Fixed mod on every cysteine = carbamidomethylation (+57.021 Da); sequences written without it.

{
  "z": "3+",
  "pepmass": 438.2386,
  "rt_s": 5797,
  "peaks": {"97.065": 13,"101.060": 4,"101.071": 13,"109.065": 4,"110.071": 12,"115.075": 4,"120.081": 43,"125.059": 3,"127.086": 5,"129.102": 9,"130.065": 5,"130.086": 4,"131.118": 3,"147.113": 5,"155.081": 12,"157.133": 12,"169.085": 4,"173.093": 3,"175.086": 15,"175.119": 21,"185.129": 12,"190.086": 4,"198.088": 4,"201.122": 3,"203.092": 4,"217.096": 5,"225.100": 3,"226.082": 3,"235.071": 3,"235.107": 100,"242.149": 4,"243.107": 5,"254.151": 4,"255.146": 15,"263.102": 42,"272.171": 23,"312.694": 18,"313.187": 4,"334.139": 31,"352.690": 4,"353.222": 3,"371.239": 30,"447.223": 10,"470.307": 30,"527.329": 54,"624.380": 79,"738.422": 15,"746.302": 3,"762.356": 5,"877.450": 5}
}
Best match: DFALQNPGVVPR
Confidence in the match: 99%
PTMs: none | Elemental formula: C59H93N17O17 | Error: +0.3 ppm | Matched intensity: 81% | Backbone bonds with an ion: 10 of 11 | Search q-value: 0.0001 | Observed mass: 1311.694 Da
Explained peaks: 101.071 is immonium Q, 120.081 is immonium F, 127.086 is PG-CO internal, 155.081 is PG internal, 157.133 is AL-CO internal, 175.119 is y1, 185.129 is AL internal, 235.107 is a2, 242.149 is LQ internal, 243.107 is QN internal, 254.151 is PGV internal, 255.146 is y2-NH3, 263.102 is b2, 272.171 is y2, 312.694 is y6++, 313.187 is ALQ internal, 334.139 is b3, 371.239 is y3, 447.223 is b4, 470.307 is y4, 527.329 is y5, 624.380 is y6, 738.422 is y7

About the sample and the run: The sample was digested using trypsin. These spectra were measured on Q Exactive Plus.